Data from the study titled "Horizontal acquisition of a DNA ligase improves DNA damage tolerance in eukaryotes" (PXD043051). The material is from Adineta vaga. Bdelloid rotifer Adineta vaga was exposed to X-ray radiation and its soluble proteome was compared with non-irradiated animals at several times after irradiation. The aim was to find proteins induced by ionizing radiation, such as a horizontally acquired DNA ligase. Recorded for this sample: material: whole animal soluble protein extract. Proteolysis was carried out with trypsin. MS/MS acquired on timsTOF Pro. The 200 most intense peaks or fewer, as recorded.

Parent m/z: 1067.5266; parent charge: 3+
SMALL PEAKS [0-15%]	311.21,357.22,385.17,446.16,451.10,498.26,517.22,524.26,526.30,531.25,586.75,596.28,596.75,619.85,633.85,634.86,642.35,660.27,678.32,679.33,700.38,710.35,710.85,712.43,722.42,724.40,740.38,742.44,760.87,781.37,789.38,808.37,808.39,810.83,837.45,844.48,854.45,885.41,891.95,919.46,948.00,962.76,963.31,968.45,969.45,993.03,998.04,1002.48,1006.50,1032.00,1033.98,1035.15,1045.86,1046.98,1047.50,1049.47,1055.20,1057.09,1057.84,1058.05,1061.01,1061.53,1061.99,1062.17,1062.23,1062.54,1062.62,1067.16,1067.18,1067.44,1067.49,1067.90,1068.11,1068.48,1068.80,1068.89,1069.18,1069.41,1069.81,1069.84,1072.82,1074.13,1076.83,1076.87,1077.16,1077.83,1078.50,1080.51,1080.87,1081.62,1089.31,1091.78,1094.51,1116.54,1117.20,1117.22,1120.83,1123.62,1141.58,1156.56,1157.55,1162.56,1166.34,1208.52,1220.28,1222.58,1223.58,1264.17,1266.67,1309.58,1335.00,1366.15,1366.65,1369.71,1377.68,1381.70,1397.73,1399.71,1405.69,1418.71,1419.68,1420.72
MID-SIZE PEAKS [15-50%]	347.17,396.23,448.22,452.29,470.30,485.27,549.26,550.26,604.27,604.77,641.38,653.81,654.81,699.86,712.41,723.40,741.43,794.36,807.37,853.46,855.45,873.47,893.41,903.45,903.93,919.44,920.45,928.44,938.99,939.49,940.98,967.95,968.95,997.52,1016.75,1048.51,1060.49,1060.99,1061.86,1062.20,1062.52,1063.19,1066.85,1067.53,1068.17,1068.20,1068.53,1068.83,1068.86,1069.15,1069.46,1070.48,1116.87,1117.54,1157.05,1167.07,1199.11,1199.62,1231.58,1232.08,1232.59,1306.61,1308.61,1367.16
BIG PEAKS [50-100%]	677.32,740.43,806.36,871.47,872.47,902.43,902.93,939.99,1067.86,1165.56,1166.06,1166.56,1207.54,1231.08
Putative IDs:
  AALTIGNVMPLGQMP(ox)EGTIVC(pam)QIEQATGDR | 0.40
  another sequence or form | 0.60
Measured neutral mass: 3199.558 Da
Labelled peaks:
* 347.17 = y3
* 448.22 = y4
* 596.28 = y10++
* 902.43 = y16++
* 967.95 = y17++
* 1032.00 = y18++
* 1060.49 = y19++
* 1165.56 = y21++
* 1231.08 = y22++
* 1366.15 = y25++
* 357.22 = b4
* 470.30 = b5
* 740.43 = b8
* 871.47 = b9
* 1081.62 = b11
* 1397.73 = b14
* 893.41 = y16-H2O++
* 1156.56 = y21-H2O++
* 1157.05 = y21-NH3++
* 1222.58 = y22-NH3++
* 452.29 = b5-H2O
* 722.42 = b8-H2O
* 723.40 = b8-NH3
* 853.46 = b9-H2O
* 854.45 = b9-NH3
* 712.43 = a8
* 1061.53 = prec-H2O+++
* 1067.53 = prec+++
* 396.23 = int(PLGQ)
* 741.43 = b8 isotope
* 742.44 = b8 2nd isotope
* 872.47 = b9 isotope
* 873.47 = b9 2nd isotope
* 902.93 = y16++ isotope
* 968.45 = y17++ isotope
* 968.95 = y17++ 2nd isotope
* 969.45 = y17++ 3rd isotope
* 1060.99 = y19++ isotope
* 1061.86 = prec-H2O+++ isotope
* 1062.20 = prec-H2O+++ 2nd isotope
* 1067.86 = prec+++ isotope
* 1157.55 = y21-NH3++ isotope
* 1166.06 = y21++ isotope
* 1166.56 = y21++ 2nd isotope
* 1167.07 = y21++ 3rd isotope
* 1231.58 = y22++ isotope
* 1232.08 = y22++ 2nd isotope
* 1232.59 = y22++ 3rd isotope
* 1366.65 = y25++ isotope
* 1367.16 = y25++ 2nd isotope